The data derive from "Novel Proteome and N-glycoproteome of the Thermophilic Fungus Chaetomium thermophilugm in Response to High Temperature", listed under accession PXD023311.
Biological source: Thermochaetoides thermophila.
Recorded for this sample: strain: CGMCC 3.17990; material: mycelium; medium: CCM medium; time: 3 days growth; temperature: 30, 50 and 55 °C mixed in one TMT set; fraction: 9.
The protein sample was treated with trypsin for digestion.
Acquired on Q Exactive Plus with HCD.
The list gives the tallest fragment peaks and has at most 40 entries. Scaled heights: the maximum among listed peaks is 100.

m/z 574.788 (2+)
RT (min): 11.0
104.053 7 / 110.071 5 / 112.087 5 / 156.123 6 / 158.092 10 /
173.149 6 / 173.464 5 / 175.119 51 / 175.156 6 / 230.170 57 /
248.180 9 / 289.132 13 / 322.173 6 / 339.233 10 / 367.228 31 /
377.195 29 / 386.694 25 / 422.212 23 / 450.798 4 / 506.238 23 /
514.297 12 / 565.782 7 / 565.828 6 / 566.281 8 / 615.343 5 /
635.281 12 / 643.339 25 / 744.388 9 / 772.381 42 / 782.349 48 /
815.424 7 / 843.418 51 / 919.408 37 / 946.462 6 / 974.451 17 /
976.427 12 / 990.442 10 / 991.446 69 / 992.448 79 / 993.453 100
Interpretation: [+229.1629]-HFEEAMR - firm
Mods: a TMT 6/10/11-plex tag on the N-terminus; Elemental formula: C47[13C]4H78N13[15N]O14S; Intensity explained: 60%; Cleavages seen: 6 of 6; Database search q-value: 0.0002; Protein match: Putative cell division control protein (CTHT_0027280, G0S6Y2); Protein positions: 753-759; Taxon: Chaetomium thermophilum; Observed mass: 1147.561 Da; Order not shown by the fragments: none
Peaks accounted for:
Imm-M: 104.05
Imm-H: 110.07
Imm-R-NH3: 112.09
y1-NH3: 158.09
y1: 175.12
cleaved tag: 230.17
y2-NH3: 289.13
a1: 339.23
b1: 367.23
y3: 377.20
b4²⁺: 386.69
b5²⁺: 422.21
y4: 506.24
b2: 514.30
precursor-H2O²⁺: 565.78
precursor-NH3²⁺: 566.28
a3: 615.34
y5: 635.28
b3: 643.34
a4: 744.39
b4: 772.38
y6: 782.35
a5: 815.42
b5: 843.42
a6: 946.46
b6: 974.45